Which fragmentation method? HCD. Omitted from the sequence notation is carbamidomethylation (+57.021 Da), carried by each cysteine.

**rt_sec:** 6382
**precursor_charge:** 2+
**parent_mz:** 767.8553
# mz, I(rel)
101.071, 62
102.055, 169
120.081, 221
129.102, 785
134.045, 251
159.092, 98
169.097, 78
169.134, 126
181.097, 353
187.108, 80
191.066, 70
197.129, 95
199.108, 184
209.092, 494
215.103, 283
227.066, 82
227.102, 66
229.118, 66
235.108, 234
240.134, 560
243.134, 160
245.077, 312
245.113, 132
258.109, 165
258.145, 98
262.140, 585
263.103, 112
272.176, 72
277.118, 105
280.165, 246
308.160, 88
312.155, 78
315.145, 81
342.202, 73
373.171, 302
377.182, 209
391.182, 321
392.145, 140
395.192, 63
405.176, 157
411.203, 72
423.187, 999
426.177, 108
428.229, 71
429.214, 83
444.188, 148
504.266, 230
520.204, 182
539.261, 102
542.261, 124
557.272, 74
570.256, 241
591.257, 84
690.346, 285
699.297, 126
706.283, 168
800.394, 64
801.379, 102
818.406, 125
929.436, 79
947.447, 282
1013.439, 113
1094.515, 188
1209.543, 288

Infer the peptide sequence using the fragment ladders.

Precursor m/z = 767.8553, charge = 2+, neutral mass = 1533.696 Da.

We read the y series from the C-terminus, starting from water plus a proton (19.018):
y1 134.045: +115.027 = D
y2 262.140: +128.095 = K
y3 391.182: +129.042 = E
y4 504.266: +113.084 = L/I
y5 690.346: +186.080 = W
y6 818.406: +128.060 = Q
y7 947.447: +129.041 = E
y8 1094.515: +147.068 = F
y9 1209.543: +115.028 = D
The last y ion falls 325.16 short of MH+, which corresponds to residues left unassigned

From these steps alone: {325.16}DFEQWLEKD. L is written for L/I.

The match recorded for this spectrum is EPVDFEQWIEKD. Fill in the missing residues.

Gap 325.16 -> EPV (325.164)
The peptide's calculated mass is 1533.699 Da.

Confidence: confident
Annotation: imm Q (101.07), a(1) (102.06), imm F (120.08), y(1) (134.05), imm W (159.09), PV-CO internal (169.13), VD-CO internal (187.11), PV internal (197.13), a(2) (199.11), b(2)-H2O (209.09), VD internal (215.10), b(2) (227.10), DF-CO internal (235.11), EK-H2O internal (240.13), IE internal (243.13), y(2)-NH3 (245.11), EQ internal (258.11), EK internal (258.15), y(2) (262.14), DF internal (263.10), FE internal (277.12), b(3)-H2O (308.16), PVD internal (312.16), QW internal (315.15), y(3)-H2O (373.17), y(3) (391.18), DFE internal (392.15), FEQ internal (405.18), WIE-H2O internal (411.20), b(4)-H2O (423.19), EQW-H2O internal (426.18), QWI internal (428.23), WIE internal (429.21), EQW internal (444.19), y(4) (504.27), DFEQ internal (520.20), EQWI internal (557.27), b(5)-H2O (570.26), FEQW internal (591.26), y(5) (690.35), b(6)-H2O (699.30), y(6)-H2O (800.39), y(6)-NH3 (801.38), y(6) (818.41), y(7)-H2O (929.44), y(7) (947.45), b(8)-H2O (1013.44), y(8) (1094.52), y(9) (1209.54)